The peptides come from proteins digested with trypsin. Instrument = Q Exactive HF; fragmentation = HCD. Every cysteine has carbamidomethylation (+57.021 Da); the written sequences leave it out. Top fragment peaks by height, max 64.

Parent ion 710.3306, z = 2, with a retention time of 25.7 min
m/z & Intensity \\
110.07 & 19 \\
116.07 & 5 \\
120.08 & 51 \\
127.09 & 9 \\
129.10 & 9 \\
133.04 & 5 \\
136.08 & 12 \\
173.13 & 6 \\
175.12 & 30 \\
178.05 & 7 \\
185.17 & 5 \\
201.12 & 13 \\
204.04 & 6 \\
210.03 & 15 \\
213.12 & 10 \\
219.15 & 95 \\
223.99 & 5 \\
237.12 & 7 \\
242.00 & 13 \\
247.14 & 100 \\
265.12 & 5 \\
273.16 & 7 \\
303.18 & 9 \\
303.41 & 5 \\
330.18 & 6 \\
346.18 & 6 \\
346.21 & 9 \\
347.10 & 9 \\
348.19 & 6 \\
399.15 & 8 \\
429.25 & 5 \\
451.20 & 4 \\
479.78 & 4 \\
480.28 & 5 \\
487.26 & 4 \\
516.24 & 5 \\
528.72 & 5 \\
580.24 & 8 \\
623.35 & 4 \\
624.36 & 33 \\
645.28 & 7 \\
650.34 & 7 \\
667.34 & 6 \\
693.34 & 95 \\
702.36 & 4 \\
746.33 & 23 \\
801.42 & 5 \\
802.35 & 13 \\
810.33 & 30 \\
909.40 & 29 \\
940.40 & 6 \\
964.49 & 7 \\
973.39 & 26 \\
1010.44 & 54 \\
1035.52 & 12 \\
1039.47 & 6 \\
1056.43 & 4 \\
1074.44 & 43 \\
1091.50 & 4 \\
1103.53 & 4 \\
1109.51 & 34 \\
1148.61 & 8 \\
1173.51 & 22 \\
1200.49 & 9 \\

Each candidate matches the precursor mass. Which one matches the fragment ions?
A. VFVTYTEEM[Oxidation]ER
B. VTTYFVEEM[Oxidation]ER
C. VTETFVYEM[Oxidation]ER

It is A, VFVTYTEEM[Oxidation]ER. How many b and y ions does each candidate match? 9 for A, 4 for B and 4 for C.

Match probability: 99%
Annotation: imm. F at 120.08; imm. Y at 136.08; internal VT-CO at 173.13; y1 at 175.12; internal VT at 201.12; a2 at 219.15; internal TY-CO at 237.12; b2 at 247.14; internal TY at 265.12; internal FVT-H2O at 330.18; b3 at 346.21; internal FVT at 348.19; b4-H2O at 429.25; y3 at 451.20; y4-CH4SO at 516.24; y8-H2O++ at 528.72; y4 at 580.24; y5-CH4SO at 645.28; y6-CH4SO at 746.33; y6 at 810.33; y7-CH4SO at 909.40; y7 at 973.39; y8-CH4SO at 1010.44; y8-H2O at 1056.43; y8 at 1074.44; y9-CH4SO at 1109.51; y9 at 1173.51